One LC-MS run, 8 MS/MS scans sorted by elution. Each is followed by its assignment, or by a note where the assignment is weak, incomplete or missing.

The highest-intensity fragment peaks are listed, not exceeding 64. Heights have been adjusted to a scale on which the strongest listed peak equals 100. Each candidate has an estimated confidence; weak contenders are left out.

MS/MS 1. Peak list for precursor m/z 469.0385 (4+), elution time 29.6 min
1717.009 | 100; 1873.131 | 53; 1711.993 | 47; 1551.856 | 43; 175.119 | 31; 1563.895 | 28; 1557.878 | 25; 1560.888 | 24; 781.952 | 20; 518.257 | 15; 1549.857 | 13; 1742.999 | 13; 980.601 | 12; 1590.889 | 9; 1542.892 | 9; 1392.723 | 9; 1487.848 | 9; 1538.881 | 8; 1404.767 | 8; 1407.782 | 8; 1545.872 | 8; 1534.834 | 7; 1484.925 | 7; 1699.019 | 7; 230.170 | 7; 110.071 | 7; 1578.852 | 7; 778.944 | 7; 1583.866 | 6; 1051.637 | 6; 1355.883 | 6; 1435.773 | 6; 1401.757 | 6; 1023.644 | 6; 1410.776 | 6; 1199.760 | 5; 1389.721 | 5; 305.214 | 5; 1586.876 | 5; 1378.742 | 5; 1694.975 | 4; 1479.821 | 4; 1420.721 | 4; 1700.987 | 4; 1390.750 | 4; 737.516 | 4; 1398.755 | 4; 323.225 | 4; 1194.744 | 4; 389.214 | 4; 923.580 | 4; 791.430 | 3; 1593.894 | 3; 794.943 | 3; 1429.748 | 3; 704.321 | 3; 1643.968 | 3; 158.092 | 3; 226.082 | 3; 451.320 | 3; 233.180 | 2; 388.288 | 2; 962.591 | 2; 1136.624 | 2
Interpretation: (tmtpro)-K(tmtpro)K(tmtpro)AN(deam)EVDR
Match confidence: 0.75
Ion assignments:
175.119 y1
389.214 y3
518.257 y4
704.321 y6
1136.624 y7
737.516 b1
1355.883 b4
1484.925 b5
1699.019 b7
158.092 y1-NH3
1873.131 p
305.214 whole tag

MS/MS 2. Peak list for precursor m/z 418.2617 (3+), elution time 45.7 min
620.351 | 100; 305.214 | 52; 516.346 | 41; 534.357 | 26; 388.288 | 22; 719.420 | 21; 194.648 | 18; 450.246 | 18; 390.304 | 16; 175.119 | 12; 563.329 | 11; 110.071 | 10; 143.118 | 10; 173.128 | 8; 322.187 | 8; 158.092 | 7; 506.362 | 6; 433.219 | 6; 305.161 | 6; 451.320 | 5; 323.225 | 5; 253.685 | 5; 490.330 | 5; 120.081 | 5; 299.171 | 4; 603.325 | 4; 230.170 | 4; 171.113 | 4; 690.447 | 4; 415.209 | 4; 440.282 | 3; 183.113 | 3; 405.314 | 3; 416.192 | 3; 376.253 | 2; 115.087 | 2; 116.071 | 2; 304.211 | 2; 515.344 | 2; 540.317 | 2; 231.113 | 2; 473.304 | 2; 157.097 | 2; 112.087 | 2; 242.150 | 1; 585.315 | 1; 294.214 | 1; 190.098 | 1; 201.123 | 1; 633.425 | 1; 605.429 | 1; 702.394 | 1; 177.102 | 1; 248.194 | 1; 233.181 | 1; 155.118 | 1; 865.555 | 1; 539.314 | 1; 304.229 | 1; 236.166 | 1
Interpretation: K(tmtpro)TVGLQFR
Match confidence: 0.75
Not ruled out: (tmtpro)-KTVGLQFR (confidence 0.25)
Protein's organism: Rattus norvegicus
Ion assignments, assuming the first:
175.119 y1
322.187 y2
450.246 y3
563.329 y4
620.351 y5
719.420 y6
534.357 b2
633.425 b3
690.447 b4
158.092 y1-NH3
305.161 y2-NH3
433.219 y3-NH3
603.325 y5-NH3
702.394 y6-NH3
516.346 b2-H2O
405.314 a1
506.362 a2
605.429 a3
143.118 GL-CO internal
157.097 VG internal
171.113 GL internal
173.128 TV-CO internal
183.113 TV-H2O internal
201.123 TV internal
242.150 LQ internal
299.171 GLQ internal
112.087 Imm-R-NH3
120.081 Imm-F
305.214 whole tag

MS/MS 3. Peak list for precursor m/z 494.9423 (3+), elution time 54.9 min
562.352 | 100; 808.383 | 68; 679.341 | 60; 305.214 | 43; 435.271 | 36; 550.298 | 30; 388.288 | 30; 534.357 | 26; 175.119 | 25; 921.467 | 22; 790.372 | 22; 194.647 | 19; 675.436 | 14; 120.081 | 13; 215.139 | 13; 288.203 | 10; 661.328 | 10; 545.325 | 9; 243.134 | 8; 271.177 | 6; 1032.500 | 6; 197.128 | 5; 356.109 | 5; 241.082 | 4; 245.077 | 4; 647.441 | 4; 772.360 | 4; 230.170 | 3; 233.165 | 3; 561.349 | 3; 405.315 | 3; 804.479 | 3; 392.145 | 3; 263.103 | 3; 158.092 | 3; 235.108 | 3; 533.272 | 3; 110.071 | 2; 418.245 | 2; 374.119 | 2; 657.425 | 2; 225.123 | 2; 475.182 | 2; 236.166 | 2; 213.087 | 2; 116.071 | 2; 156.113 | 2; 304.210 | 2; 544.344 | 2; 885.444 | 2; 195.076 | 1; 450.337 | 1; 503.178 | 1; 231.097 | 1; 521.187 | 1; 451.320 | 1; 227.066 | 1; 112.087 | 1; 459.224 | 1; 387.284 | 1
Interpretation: K(tmtpro)ELEEDFIR
Match confidence: 0.95
Monoisotopic mass: 1481.8050 Da
Bonds covered: 7 of 8
Protein's organism: Rattus norvegicus
Ion assignments:
175.119 y1
288.203 y2
435.271 y3
550.298 y4
679.341 y5
808.383 y6
921.467 y7
562.352 b2
675.436 b3
804.479 b4
158.092 y1-NH3
271.177 y2-NH3
418.245 y3-NH3
533.272 y4-NH3
661.328 y5-H2O
790.372 y6-H2O
1032.500 y8-H2O
544.344 b2-H2O
545.325 b2-NH3
657.425 b3-H2O
405.315 a1
534.357 a2
647.441 a3
215.139 EL-CO internal
225.123 EL-H2O internal
227.066 ED-H2O internal
235.108 DF-CO internal
243.134 EL internal
245.077 ED internal
263.103 DF internal
356.109 EED-H2O internal
374.119 EED internal
392.145 EDF internal
521.187 EEDF internal
112.087 Imm-R-NH3
120.081 Imm-F
305.214 whole tag

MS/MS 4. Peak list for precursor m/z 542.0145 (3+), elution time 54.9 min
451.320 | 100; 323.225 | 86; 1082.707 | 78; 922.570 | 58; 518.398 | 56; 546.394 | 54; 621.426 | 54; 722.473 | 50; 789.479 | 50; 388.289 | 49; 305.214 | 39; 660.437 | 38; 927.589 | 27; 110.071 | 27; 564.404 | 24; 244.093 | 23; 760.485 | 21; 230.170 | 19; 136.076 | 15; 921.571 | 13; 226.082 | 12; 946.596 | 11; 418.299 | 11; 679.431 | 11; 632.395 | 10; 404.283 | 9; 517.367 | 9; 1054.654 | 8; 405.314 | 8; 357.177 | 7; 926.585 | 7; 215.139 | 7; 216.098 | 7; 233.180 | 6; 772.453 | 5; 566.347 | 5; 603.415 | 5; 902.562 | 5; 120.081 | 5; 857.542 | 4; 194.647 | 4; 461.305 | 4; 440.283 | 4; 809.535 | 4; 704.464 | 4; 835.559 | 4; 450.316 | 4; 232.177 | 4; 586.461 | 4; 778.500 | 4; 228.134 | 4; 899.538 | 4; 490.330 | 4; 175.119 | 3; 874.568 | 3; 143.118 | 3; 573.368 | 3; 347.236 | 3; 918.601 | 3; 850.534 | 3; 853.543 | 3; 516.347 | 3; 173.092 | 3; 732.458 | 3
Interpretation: K(tmtpro)INELTGIK(tmtpro)
Match confidence: 0.98
Monoisotopic mass: 1623.0216 Da
Bonds covered: 7 of 8
Protein's organism: Rattus norvegicus
Ion assignments:
451.320 y1
564.404 y2
621.426 y3
722.473 y4
835.559 y5
546.394 b2
660.437 b3
789.479 b4
902.562 b5
603.415 y3-H2O
704.464 y4-H2O
946.596 y6-H2O
772.453 b4-NH3
405.314 a1
518.398 a2
874.568 a5
215.139 LT internal
216.098 NE-CO internal
226.082 NE-H2O internal
228.134 IN internal
244.093 NE internal
357.177 INE internal
305.214 whole tag

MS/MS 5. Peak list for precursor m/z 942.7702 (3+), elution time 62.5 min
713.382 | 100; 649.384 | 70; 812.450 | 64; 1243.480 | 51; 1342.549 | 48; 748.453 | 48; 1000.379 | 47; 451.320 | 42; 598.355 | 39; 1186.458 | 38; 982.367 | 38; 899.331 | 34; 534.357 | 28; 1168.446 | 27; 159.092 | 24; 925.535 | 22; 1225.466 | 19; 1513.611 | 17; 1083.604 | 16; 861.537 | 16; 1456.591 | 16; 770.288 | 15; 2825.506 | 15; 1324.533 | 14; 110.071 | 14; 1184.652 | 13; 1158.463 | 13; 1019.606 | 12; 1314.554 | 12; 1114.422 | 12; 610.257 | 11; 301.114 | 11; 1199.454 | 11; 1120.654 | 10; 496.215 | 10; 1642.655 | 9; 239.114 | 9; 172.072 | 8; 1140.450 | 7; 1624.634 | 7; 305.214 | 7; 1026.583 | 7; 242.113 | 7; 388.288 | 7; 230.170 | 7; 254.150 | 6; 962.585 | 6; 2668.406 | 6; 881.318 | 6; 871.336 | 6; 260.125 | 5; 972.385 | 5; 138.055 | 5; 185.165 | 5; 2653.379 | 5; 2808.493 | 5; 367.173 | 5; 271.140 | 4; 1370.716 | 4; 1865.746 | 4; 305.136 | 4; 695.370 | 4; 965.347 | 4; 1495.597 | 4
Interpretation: HTQENC(cam)ETWGVNGETGTLVDM(ox)K(tmtpro)
Match confidence: 0.99
Monoisotopic mass: 2825.2921 Da
Bonds covered: 20 of 21
Protein's organism: Rattus norvegicus
Ion assignments:
451.320 y1
598.355 y2
713.382 y3
812.450 y4
925.535 y5
1026.583 y6
1083.604 y7
1184.652 y8
1370.716 y10
239.114 b2
367.173 b3
496.215 b4
610.257 b5
770.288 b6
899.331 b7
1000.379 b8
1186.458 b9
1243.480 b10
1342.549 b11
1456.591 b12
1513.611 b13
1642.655 b14
534.357 y2-CH4SO
649.384 y3-CH4SO
695.370 y3-H2O
748.453 y4-CH4SO
861.537 y5-CH4SO
962.585 y6-CH4SO
1019.606 y7-CH4SO
1120.654 y8-CH4SO
881.318 b7-H2O
982.367 b8-H2O
1168.446 b9-H2O
1225.466 b10-H2O
1324.533 b11-H2O
1495.597 b13-H2O
1624.634 b14-H2O
871.336 a7
972.385 a8
1158.463 a9
1314.554 a11
172.072 NG internal
242.113 TGT-H2O internal
260.125 TGT internal
271.140 GVN internal
301.114 NGE internal
110.071 Imm-H
159.092 Imm-W
305.214 whole tag

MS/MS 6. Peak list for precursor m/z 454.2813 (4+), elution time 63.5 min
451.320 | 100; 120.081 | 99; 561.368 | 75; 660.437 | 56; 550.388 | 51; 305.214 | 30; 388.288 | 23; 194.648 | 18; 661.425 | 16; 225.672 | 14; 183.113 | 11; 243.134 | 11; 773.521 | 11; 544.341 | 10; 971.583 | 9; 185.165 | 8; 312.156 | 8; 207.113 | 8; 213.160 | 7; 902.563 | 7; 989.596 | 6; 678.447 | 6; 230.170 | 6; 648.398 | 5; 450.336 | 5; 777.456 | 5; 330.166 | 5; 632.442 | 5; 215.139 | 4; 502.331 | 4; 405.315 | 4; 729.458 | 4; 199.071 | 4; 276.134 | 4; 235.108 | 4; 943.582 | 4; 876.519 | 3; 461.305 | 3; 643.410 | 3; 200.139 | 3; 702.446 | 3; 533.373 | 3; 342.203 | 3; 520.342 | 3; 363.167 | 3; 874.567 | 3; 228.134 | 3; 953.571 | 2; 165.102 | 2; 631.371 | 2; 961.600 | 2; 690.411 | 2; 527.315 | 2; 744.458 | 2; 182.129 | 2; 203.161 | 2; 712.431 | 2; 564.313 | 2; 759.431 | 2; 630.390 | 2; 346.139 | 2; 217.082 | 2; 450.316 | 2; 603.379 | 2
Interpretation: K(tmtpro)QVLESFQVK(tmtpro)
Match confidence: 0.90
Not ruled out: (tmtpro)-KQVLESFQVK(tmtpro) (confidence 0.05)
Monoisotopic mass: 1813.0959 Da
Bonds covered: 8 of 9
Ion assignments, assuming the first:
451.320 y1
550.388 y2
678.447 y3
561.368 b2
660.437 b3
773.521 b4
902.563 b5
989.596 b6
661.425 y3-NH3
544.341 b2-NH3
643.410 b3-NH3
971.583 b6-H2O
405.315 a1
533.373 a2
632.442 a3
874.567 a5
961.600 a6
185.165 VL-CO internal
199.071 ES-H2O internal
200.139 QV-CO internal
207.113 SF-CO internal
213.160 VL internal
215.139 LE-CO internal
217.082 ES internal
228.134 QV internal
235.108 SF internal
243.134 LE internal
276.134 FQ internal
312.156 LES-H2O internal
330.166 LES internal
342.203 VLE internal
363.167 SFQ internal
120.081 Imm-F
305.214 whole tag

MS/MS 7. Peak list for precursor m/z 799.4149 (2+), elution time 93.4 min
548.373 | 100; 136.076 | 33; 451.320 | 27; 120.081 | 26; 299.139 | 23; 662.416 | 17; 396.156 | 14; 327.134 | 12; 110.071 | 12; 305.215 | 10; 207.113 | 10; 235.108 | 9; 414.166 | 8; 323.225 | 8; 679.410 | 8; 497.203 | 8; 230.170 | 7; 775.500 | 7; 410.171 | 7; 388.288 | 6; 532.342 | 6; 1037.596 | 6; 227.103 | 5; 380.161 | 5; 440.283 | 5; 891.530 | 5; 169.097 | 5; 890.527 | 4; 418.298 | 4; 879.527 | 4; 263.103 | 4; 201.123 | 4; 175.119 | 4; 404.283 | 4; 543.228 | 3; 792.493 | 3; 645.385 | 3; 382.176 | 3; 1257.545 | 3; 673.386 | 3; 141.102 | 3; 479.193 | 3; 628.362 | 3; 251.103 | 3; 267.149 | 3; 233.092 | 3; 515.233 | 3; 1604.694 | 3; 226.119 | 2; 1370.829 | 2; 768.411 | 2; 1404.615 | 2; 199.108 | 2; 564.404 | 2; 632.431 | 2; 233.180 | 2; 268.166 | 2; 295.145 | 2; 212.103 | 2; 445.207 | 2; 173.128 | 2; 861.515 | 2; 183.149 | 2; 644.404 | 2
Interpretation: YYSFFDLNPK(tmtpro)
Match confidence: 0.99
Monoisotopic mass: 1596.8149 Da
Bonds covered: 8 of 9
Protein's organism: Rattus norvegicus
Ion assignments:
451.320 y1
548.373 y2
662.416 y3
775.500 y4
890.527 y5
1037.596 y6
327.134 b2
414.166 b3
644.404 y3-H2O
645.385 y3-NH3
396.156 b3-H2O
543.228 b4-H2O
299.139 a2
207.113 SF-CO internal
212.103 NP internal
233.092 YS-H2O internal
235.108 SF internal
251.103 YS internal
263.103 FD internal
267.149 FF-CO internal
295.145 FF internal
382.176 SFF internal
410.171 FFD internal
497.203 SFFD internal
120.081 Imm-F
136.076 Imm-Y
305.215 whole tag
891.530 y5 M+1

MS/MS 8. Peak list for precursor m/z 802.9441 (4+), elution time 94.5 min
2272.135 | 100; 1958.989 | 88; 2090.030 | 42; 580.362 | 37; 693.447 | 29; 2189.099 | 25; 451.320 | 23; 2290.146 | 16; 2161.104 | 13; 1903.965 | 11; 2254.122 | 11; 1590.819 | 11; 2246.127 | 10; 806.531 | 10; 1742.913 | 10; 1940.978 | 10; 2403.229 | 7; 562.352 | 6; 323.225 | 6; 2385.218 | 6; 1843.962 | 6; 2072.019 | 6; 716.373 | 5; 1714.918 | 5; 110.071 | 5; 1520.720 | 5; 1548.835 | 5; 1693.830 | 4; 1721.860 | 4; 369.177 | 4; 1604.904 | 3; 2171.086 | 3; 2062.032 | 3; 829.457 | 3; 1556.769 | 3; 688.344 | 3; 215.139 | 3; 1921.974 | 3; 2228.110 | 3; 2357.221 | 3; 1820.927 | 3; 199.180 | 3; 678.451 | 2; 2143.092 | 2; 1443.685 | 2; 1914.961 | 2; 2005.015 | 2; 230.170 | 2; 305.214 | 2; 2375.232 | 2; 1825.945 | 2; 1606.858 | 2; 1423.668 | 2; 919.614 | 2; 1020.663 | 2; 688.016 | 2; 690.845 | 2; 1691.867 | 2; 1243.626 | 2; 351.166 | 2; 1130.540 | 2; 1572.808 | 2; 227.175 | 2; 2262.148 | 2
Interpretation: (tmtpro)-Q(-nh3)GVTPLHLASQEGHTDMVTLLLEK(tmtpro)
Match confidence: 0.15
Not ruled out: (tmtpro)-QGVTPLHLASQ(-nh3)EGHTDMVTLLLEK(tmtpro) (confidence 0.15)
Ion assignments, assuming the first:
451.320 y1
580.362 y2
693.447 y3
806.531 y4
919.614 y5
1020.663 y6
1548.835 b12
1742.913 b14
1843.962 b15
1958.989 b16
2090.030 b17
2189.099 b18
2290.146 b19
2403.229 b20
562.352 y2-H2O
1825.945 b15-H2O
1940.978 b16-H2O
2072.019 b17-H2O
2171.086 b18-H2O
2272.135 b19-H2O
2385.218 b20-H2O
1714.918 a14
2062.032 a17
2161.104 a18
2262.148 a19
2375.232 a20
199.180 LL-CO internal
215.139 TL internal
227.175 LL internal
110.071 Imm-H
305.214 whole tag

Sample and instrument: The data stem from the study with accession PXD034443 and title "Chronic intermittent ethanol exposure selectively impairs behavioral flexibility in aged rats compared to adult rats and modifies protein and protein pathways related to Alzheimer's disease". The sample is from Rattus norvegicus. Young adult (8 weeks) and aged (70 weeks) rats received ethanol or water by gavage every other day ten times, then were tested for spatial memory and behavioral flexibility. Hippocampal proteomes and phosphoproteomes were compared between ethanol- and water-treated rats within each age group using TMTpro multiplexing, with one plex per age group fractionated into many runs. The sample: material: hippocampus; time: young adult (8 weeks old at start); tmt mix: ethanol gavage and water gavage rats; fraction: 8. Digestion enzyme: trypsin. Instrument | Q Exactive HF.